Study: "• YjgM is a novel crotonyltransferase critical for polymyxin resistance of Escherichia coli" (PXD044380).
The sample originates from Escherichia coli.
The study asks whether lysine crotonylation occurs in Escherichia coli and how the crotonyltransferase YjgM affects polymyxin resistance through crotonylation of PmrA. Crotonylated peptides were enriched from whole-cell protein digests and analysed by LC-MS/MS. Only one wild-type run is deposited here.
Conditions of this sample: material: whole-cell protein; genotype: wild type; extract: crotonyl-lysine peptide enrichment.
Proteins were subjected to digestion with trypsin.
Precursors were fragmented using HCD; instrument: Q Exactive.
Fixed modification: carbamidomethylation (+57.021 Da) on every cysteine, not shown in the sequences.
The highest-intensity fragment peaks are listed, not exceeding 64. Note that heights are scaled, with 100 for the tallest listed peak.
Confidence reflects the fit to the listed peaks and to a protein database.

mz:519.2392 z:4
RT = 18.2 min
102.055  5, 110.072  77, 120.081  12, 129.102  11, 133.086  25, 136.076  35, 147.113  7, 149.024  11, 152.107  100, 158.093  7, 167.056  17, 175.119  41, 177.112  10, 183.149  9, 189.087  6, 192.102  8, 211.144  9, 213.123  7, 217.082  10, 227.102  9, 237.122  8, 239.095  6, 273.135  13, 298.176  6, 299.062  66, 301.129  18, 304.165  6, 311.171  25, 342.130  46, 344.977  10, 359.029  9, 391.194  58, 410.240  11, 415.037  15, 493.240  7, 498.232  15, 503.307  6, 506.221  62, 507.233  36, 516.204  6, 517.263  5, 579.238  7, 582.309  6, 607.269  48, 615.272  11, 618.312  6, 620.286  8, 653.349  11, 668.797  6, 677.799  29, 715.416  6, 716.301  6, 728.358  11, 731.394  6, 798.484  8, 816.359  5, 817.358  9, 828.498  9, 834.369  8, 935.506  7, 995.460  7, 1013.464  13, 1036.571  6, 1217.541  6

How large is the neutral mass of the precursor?
2072.928 Da; that is (m/z − 1.00728) times 4.

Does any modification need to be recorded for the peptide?
Yes, as follows: crotonylation on K7.

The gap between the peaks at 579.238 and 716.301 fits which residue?
With a residue mass of 137.059, histidine (H) matches the gap of 137.063.

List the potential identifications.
{"HYMFHTK[Crotonyl]PEDLTDSER": 0.99}

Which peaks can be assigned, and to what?
102.055 → imm. E
110.072 → imm. H
120.081 → imm. F
136.076 → imm. Y
158.093 → y(1)-17
175.119 → y(1)
189.087 → int TD-28
217.082 → int TD
227.102 → int PE
273.135 → a(2)
298.176 → int TK[Crotonyl]
301.129 → b(2)
304.165 → y(2)
342.130 → int PED
391.194 → y(3)
498.232 → b(7)-18^2
506.221 → y(4)
507.233 → b(7)^2
579.238 → b(4)
607.269 → y(5)
620.286 → b(9)^2
668.797 → b(10)-18^2
677.799 → b(10)^2
716.301 → b(5)
995.460 → b(7)-18
1013.464 → b(7)